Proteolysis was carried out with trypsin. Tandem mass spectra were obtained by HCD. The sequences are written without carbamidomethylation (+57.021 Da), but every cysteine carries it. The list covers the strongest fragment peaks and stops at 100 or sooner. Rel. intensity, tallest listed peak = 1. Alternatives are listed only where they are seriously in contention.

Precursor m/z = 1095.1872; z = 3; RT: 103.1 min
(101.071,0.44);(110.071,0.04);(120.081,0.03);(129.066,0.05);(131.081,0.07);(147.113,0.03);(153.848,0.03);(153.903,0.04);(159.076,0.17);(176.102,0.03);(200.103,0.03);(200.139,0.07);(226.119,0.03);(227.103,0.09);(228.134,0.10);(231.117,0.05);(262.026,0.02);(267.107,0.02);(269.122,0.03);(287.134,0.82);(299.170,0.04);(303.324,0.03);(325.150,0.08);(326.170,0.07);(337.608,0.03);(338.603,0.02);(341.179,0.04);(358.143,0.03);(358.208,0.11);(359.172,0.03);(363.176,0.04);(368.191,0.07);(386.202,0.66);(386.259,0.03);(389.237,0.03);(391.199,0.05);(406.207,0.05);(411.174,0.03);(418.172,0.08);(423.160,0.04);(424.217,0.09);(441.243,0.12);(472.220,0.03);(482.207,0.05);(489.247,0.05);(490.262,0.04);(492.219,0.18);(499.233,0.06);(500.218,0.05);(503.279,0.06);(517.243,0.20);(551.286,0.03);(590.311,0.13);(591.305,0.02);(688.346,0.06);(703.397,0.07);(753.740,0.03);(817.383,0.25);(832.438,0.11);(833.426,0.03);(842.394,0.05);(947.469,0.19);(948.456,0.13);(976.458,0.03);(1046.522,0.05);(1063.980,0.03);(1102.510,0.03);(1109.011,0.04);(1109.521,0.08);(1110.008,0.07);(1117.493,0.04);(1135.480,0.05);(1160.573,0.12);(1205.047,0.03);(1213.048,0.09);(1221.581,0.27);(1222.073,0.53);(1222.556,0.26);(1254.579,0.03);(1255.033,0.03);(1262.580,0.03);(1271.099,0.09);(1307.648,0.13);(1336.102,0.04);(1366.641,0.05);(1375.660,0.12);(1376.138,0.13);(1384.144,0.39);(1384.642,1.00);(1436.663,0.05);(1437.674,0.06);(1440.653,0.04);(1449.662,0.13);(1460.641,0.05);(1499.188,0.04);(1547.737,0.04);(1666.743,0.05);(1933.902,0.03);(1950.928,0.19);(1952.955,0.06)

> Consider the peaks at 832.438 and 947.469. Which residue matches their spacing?
Taking the difference yields 115.031, in agreement with aspartate (D), residue mass 115.027.

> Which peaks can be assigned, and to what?
147.113 → y1 +K
389.237 → y3 +EL
503.279 → y4 +N
590.311 → y5 +S
703.397 → y6 +L
832.438 → y7 +E
947.469 → y8 +D
1046.522 → y9 +V
1160.573 → y10 +N
1307.648 → y11 +F
1436.663 → y12 +E
1950.928 → y17
1109.011 → y19++ +HE
1221.581 → y21++ +PQ
1271.099 → y22++ +V
1384.144 → y24++ +PE
1449.662 → y25++ +M
1499.188 → y26++ +V
159.076 → b2 +SA
287.134 → b3 +Q
386.202 → b4 +V
517.243 → b5 +M
842.394 → b8 +PEV
1547.737 → y13-NH3
1933.902 → y17-NH3
1213.048 → y21-NH3++
1262.580 → y22-NH3++
1375.660 → y24-NH3++
1440.653 → y25-H2O++
269.122 → b3-H2O
368.191 → b4-H2O
499.233 → b5-H2O
500.218 → b5-NH3
131.081 → a2
358.208 → a4
489.247 → a5
200.103 → int AQ
200.139 → int QV-CO
226.119 → int PQ
227.103 → int PE
228.134 → int QV
231.117 → int VM
267.107 → int HE
299.170 → int AQV
326.170 → int PEV
358.143 → int MPE
359.172 → int QVM
363.176 → int PQH
492.219 → int PQHE
101.071 → imm Q
110.071 → imm H
120.081 → imm F
1109.521 → y19++ isotope
1222.073 → y21++ isotope
1384.642 → y24++ isotope
1437.674 → y12 isotope

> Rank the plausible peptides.
SAQVMPEVPQHEPSTTQEFNVDELSNELK (very high)

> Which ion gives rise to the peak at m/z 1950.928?
The peak at m/z 1950.928 is assigned to y17, which represents the last 17 residues (PSTTQEFNVDELSNELK), charge 1+.

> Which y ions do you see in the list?
y1, y3, y4, y5, y6, y7, y8, y9, y10, y11, y12, y17, y19, y21, y22, y24, y25 and y26.